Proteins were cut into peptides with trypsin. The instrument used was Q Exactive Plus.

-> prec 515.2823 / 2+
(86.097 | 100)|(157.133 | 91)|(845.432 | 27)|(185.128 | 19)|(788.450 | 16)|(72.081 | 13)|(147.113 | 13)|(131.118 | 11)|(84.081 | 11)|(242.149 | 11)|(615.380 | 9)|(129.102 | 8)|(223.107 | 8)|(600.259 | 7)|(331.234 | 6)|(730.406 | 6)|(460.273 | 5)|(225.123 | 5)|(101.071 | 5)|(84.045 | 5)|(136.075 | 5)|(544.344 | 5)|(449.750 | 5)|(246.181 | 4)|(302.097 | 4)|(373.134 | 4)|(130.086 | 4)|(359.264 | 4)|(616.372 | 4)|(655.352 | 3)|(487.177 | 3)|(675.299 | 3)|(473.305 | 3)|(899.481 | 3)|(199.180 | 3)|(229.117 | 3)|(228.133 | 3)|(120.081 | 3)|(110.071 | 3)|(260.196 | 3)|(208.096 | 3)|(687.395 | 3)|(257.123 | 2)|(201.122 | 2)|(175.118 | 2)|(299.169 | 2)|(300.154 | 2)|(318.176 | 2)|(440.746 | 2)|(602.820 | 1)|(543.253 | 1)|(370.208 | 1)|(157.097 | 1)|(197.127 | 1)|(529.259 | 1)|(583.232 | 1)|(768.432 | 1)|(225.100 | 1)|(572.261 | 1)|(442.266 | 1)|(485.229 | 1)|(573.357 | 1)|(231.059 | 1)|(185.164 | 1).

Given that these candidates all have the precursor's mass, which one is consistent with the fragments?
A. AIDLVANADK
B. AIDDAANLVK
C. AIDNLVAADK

Option B. In terms of matched b and y ions, the counts are 6 for A, 10 for B and 7 for C.

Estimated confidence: almost certain
Peaks accounted for: y1 147.113, y2 246.181, y3 359.264, y4 473.305, y5 544.344, y6 615.380, y7 730.406, y8 845.432, b2 185.128, b3 300.154, y1-H2O 129.102, y1-NH3 130.086, a2 157.133, ID-CO internal 201.122, NL internal 228.133, ID internal 229.117, DD internal 231.059, AAN internal 257.123, ANL internal 299.169, DDA internal 302.097, AANL internal 370.208, DDAA internal 373.134, immonium V 72.081, immonium K-NH3 84.081, immonium L/I 86.097